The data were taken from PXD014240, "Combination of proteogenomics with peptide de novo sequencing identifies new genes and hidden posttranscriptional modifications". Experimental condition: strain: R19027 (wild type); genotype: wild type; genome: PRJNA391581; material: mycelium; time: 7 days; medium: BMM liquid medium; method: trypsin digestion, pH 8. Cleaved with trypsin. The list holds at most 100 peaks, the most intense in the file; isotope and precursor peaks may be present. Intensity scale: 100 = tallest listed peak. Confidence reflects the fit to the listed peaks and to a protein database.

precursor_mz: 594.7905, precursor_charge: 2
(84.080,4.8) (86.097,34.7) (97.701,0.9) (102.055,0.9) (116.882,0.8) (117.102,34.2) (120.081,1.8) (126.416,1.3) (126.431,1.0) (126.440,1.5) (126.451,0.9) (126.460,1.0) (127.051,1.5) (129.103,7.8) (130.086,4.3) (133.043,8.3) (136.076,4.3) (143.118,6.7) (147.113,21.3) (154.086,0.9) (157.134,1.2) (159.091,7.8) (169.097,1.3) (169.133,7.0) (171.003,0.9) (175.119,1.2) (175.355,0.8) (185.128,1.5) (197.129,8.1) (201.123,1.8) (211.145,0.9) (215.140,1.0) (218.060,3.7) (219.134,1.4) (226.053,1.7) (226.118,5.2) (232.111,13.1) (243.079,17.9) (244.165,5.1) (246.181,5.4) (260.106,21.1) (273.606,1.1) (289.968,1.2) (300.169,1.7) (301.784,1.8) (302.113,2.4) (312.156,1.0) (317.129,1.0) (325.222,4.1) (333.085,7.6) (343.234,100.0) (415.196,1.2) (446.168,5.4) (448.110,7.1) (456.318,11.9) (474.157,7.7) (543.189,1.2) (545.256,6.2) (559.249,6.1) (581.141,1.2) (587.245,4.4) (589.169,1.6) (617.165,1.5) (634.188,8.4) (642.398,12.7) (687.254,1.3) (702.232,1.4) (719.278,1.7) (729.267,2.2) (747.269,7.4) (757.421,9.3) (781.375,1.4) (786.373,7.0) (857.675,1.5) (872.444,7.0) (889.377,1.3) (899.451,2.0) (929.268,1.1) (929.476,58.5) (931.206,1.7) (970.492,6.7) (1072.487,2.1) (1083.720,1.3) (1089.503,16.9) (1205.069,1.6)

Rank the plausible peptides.
VC[+57.0215]GDDWLPVK 0.99

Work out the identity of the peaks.
  343.234 y(3)
  929.476 y(8)
  86.097 immonium L/I
  147.113 y(1)
  260.106 b(2)
  1089.503 y(9)
  232.111 a(2)
  642.398 y(5)
  456.318 y(4)
  757.421 y(6)
  133.043 immonium C(cam)
  197.129 int(PV)
  129.103 y(1)-H2O
  159.091 immonium W
  333.085 int(C[+57.0215]GD)
  448.110 int(C[+57.0215]GDD)
  169.133 int(PV-CO)
  872.444 y(7)
  545.256 y(9)²⁺
  246.181 y(2)
  84.080 immonium K-NH3
  130.086 y(1)-NH3
  325.222 y(3)-H2O
  218.060 int(C[+57.0215]G)
  302.113 int(DW)
  300.169 int(WL)
  415.196 int(DWL)
  317.129 b(3)
  211.145 int(LP)

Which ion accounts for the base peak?
You are looking at y(3) at m/z 343.234, which corresponds to the last 3 residues (PVK), charge 1+.

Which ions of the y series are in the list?
y1, y2, y3, y4, y5, y6, y7, y8 and y9.

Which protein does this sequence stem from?
NADP-dependent oxidoreductase domain-containing protein (SMACR_01090, A0A8S8ZGU4), residues 308 to 317.

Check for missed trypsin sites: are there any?
None present.